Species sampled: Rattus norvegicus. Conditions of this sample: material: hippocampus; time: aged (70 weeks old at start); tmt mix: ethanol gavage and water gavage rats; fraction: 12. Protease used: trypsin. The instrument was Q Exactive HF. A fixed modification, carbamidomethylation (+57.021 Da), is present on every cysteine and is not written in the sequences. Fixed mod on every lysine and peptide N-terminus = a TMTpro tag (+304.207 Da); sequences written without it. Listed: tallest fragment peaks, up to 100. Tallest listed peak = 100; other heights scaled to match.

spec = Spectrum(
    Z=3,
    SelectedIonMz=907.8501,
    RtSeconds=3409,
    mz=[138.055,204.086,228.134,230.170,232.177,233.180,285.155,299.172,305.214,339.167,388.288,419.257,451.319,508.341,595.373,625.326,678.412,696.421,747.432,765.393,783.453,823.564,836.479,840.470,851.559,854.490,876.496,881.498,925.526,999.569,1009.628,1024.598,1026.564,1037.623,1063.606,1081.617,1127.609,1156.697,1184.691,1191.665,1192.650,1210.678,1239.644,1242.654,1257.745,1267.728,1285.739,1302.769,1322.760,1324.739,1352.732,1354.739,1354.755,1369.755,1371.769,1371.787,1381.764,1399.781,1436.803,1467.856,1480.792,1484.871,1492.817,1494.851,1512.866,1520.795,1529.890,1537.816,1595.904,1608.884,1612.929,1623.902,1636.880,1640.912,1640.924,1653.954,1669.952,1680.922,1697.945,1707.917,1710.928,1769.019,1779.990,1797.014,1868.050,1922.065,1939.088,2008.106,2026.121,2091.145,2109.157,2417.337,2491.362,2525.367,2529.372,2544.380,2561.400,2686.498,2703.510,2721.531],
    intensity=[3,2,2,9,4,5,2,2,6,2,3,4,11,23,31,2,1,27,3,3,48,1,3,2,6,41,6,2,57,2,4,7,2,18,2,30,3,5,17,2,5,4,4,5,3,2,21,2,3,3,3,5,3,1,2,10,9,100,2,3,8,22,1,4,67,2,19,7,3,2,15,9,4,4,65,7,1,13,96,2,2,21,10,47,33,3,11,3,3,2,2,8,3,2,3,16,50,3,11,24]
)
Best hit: NKGEFTNLQGVAASTSGK 99%
Mods: only the fixed ones; Molecular formula: C100[13C]21H200N26[15N]6O37; Theoretical neutral mass: 2720.5279 Da; Error: +0.2 ppm; Share of listed intensity explained: 80%; Cleavages seen: 16 of 17; From protein: Tripartite motif-containing protein 2 (Trim2, D3ZQG6); Protein positions: 482-499; Species: Rattus norvegicus; Residues the ladder does not order: G3-E4
Matched peaks: 228.134 (int. NL), 285.155 (int. QGV), 299.172 (int. LQG), 305.214 (intact tag), 419.257 (b1), 451.319 (y1), 508.341 (y2), 595.373 (y3), 678.412 (y4-18), 696.421 (y4), 783.453 (y5), 823.564 (a2), 836.479 (y6-18), 840.470 (b10-18^2+), 851.559 (b2), 854.490 (y6), 925.526 (y7), 1009.628 (a4), 1024.598 (y8), 1037.623 (b4), 1063.606 (y9-18), 1081.617 (y9), 1127.609 (b17-17^2+), 1156.697 (a5), 1184.691 (b5), 1191.665 (y10-18), 1192.650 (y10-17), 1257.745 (a6), 1267.728 (b6-18), 1285.739 (b6), 1322.760 (y11), 1371.787 (a7), 1381.764 (b7-18), 1399.781 (b7), 1436.803 (y12), 1484.871 (a8), 1494.851 (b8-18), 1512.866 (b8), 1612.929 (a9), 1623.902 (b9-17), 1640.924 (b9), 1669.952 (a10), 1680.922 (b10-17), 1697.945 (b10), 1769.019 (a11), 1779.990 (b11-17), 1797.014 (b11), 1868.050 (b12), 1922.065 (b13-17), 1939.088 (b13), 2008.106 (b14-18), 2026.121 (b14), 2109.157 (b15-18), 2721.531 (prec)